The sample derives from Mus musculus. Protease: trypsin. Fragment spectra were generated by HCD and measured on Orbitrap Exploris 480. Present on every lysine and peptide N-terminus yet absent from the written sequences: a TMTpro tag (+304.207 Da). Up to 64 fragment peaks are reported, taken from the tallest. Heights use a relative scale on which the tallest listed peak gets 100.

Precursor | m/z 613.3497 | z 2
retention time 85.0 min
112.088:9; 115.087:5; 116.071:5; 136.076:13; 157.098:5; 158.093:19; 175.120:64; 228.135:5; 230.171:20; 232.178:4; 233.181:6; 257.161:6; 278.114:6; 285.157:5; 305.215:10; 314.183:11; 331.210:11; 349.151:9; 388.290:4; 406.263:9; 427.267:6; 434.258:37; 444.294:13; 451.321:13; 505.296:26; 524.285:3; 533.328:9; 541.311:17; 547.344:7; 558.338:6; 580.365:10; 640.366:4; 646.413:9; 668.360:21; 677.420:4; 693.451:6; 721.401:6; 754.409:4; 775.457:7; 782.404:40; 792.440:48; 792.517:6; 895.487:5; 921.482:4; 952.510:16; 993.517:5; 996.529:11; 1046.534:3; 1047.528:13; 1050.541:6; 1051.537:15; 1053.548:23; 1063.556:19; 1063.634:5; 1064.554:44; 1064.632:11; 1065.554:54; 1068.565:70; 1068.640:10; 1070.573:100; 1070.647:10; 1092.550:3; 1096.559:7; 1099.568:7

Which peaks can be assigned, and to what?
[(175.12, "y1"), (331.21, "y3"), (444.29, "y4"), (558.34, "y5"), (721.40, "y6"), (792.44, "y7"), (434.26, "b1"), (505.30, "b2"), (668.36, "b3"), (782.40, "b4"), (895.49, "b5"), (952.51, "b6"), (158.09, "y1-NH3"), (257.16, "y2-NH3"), (314.18, "y3-NH3"), (427.27, "y4-NH3"), (541.31, "y5-NH3"), (406.26, "a1"), (640.37, "a3"), (754.41, "a4"), (285.16, "internal NLG"), (349.15, "internal AYN"), (112.09, "immonium R-NH3"), (136.08, "immonium Y"), (305.22, "whole tag")]

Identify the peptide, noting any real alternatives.
EAYNLGVR [99%]

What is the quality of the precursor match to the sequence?
Taking 613.3466 as the calculated m/z, the error equals +5.0 ppm.

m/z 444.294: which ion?
Ion: y4. m/z: 444.294. Corresponds to the last 4 residues (LGVR), charge 1+.

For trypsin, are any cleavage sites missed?
No.

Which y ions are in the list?
y1, y3, y4, y5, y6 and y7.